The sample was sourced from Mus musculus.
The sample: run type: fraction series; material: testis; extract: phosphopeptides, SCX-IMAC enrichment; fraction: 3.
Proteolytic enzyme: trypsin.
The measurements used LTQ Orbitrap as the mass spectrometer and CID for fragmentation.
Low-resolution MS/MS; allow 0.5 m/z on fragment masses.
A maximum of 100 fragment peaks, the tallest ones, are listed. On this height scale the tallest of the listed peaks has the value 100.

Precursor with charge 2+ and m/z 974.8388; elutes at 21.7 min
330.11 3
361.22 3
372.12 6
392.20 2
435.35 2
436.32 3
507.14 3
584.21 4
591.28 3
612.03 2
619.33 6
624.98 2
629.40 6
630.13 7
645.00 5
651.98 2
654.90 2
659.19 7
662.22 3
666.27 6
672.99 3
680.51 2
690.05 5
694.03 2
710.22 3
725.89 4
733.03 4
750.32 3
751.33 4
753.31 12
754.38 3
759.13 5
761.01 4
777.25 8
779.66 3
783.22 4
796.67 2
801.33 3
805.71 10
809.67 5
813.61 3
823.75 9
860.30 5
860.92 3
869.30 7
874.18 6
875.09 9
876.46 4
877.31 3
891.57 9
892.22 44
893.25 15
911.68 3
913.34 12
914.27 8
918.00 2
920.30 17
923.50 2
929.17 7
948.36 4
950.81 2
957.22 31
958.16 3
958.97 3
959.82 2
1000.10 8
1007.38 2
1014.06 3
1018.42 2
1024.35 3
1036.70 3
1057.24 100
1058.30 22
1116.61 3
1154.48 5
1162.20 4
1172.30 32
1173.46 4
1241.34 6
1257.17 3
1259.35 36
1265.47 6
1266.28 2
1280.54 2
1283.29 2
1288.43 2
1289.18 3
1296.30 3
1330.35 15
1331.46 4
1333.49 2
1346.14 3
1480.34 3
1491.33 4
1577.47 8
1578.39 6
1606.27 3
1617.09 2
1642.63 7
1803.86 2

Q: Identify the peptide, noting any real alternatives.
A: PNC(+57.02)SC(+57.02)ASDGSC(+57.02)SC(+57.02)AGAC(+57.02)K
Certainty: near certain, 99%
Lower-ranked matches: none

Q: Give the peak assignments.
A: 666.27 = y6; 753.31 = y7 +S; 913.34 = y8 +C(+57.02); 1057.24 = y10 +GS; 1172.30 = y11 +D; 1259.35 = y12 +S; 1330.35 = y13 +A; 1577.47 = y15 +SC(+57.02); 372.12 = b3 +PNC(+57.02); 690.05 = b6 +SC(+57.02)A; 777.25 = b7 +S; 892.22 = b8 +D; 1283.29 = b12; 1642.63 = b16; 1241.34 = y12-18; 672.99 = b6-17; 759.13 = b7-18; 874.18 = b8-18; 875.09 = b8-17; 1265.47 = b12-18; 591.28 = a5; 662.22 = a6; 754.38 = y7 M+1; 893.25 = b8 M+1; 914.27 = y8 M+1; 1058.30 = y10 M+1; 1173.46 = y11 M+1; 1331.46 = y13 M+1; 1578.39 = y15 M+1

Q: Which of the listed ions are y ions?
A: y6, y7, y8, y10, y11, y12, y13 and y15.

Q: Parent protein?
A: Metallothionein-2 (Mt2, P02798), residues 3 to 20.

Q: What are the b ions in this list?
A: b3, b6, b7, b8, b12 and b16.